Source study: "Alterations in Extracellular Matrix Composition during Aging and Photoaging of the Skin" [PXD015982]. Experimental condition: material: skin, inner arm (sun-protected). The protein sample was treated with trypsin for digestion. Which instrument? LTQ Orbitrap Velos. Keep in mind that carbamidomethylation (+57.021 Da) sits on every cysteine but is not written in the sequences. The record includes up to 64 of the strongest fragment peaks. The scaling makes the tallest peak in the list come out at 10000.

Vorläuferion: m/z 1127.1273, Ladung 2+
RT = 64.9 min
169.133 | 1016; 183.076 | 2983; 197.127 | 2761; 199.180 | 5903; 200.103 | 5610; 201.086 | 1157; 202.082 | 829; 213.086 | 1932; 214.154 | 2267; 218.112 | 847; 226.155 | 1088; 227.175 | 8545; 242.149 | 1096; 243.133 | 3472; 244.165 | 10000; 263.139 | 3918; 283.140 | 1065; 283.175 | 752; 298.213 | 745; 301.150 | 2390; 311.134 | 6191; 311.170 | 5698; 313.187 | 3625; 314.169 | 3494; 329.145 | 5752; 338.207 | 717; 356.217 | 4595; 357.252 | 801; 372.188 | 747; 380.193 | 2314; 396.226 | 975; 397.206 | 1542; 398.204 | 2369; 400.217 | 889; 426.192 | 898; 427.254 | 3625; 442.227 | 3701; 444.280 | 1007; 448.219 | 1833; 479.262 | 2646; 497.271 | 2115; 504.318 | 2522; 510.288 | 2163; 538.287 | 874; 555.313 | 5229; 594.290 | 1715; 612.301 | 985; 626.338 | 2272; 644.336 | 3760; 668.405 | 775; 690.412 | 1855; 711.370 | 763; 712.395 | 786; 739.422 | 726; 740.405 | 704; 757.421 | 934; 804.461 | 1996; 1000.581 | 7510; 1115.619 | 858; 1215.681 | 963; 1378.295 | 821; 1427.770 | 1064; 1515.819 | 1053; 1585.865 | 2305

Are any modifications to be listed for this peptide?
No.

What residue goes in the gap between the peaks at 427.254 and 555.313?
Measured gap 128.059 versus residue mass 128.059: a match to glutamine (Q).

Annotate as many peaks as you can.
* 199.18 = a2
* 202.08 = int(SGG)
* 226.16 = y2-H2O
* 227.18 = b2
* 244.17 = y2
* 283.14 = int(VNS-H2O)
* 301.15 = int(VNS)
* 311.13 = int(EAQ-H2O)
* 311.17 = int(PVN)
* 313.19 = int(AQI)
* 314.17 = int(LEA)
* 329.15 = int(EAQ)
* 338.21 = b3-H2O
* 356.22 = b3
* 357.25 = y3
* 398.20 = int(PVNS)
* 400.22 = int(QIAS)
* 427.25 = b4
* 442.23 = int(LEAQ)
* 448.22 = int(NSVF)
* 497.27 = int(PVNSV)
* 504.32 = y4
* 538.29 = b5-NH3
* 555.31 = b5
* 644.34 = int(PVNSVF)
* 668.41 = b6
* 690.41 = y6
* 739.42 = b7
* 804.46 = y7
* 1000.58 = y9
* 1115.62 = y10
* 1427.77 = y14
* 1585.87 = y16

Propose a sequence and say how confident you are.
  LLEAQIASGGVVDPVNSVFLPK (secure)

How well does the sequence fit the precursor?
Theoretical m/z 1127.1281; mass error -0.7 ppm.

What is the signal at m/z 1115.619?
At m/z 1115.619: y10, corresponding to the last 10 residues (DPVNSVFLPK), charge 1+.